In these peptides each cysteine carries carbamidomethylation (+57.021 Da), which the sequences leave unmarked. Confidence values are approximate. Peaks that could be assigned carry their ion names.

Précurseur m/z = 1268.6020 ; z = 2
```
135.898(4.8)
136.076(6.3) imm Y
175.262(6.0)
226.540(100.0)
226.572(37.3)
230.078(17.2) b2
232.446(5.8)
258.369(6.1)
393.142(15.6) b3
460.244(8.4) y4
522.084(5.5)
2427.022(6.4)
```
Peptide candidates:
* DNYVPEVSALDTSATGLEVDPDTK	60%

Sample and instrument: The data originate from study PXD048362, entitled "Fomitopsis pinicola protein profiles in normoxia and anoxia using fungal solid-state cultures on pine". Taxonomy: Fomitopsis pinicola. Digestion: trypsin. The spectra were recorded on Orbitrap Exploris 480.